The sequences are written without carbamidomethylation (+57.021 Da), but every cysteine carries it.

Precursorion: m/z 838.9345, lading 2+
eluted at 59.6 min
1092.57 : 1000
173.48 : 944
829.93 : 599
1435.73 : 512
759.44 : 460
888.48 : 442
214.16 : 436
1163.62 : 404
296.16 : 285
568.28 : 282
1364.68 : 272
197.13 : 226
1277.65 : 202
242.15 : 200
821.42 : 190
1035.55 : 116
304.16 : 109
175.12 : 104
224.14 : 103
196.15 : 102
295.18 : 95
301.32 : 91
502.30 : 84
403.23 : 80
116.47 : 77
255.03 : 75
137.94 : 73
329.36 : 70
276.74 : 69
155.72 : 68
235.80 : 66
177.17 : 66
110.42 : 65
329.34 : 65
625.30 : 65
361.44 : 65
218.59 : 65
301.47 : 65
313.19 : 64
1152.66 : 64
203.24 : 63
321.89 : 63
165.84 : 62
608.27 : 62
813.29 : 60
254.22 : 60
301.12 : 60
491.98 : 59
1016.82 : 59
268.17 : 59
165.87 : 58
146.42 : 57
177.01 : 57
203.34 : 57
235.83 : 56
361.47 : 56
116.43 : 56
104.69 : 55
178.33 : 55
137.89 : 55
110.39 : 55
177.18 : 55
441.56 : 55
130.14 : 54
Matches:
* QIASNAGFEGSIVVER, high, 99%
Elemental formula: C72H117N21O25
Calculated mass: 1675.8529 Da
Explained intensity: 60%
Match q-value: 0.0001
Neutral mass: 1675.854 Da
Residues whose order the peaks leave open: Q1-I2, G10-I12
Ion assignments: 175.12 -> y1, 214.16 -> a2, 224.14 -> b2-18, 242.15 -> b2, 295.18 -> b3-18, 296.16 -> b3-17, 304.16 -> y2, 313.19 -> b3, 403.23 -> y3, 502.30 -> y4, 568.28 -> b6-17, 625.30 -> b7-17, 759.44 -> y7, 829.93 -> precursor-18(2+), 888.48 -> y8, 1035.55 -> y9, 1092.57 -> y10, 1163.62 -> y11, 1277.65 -> y12, 1364.68 -> y13, 1435.73 -> y14

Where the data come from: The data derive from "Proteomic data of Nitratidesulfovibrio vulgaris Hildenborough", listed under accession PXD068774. Organism(s): Nitratidesulfovibrio vulgaris str. Hildenborough. Sample conditions: strain: Hildenborough DSM 644; material: whole cell pellet; treatment: no sulfamethoxazole; dose: 0 µM; medium: hydrogen, acetate, sulfate; time: day 31, late stationary phase; extract: tryptic digest of crude extract. Peptides were produced with trypsin as the protease. The measurements used Orbitrap Fusion as the mass spectrometer and HCD for fragmentation.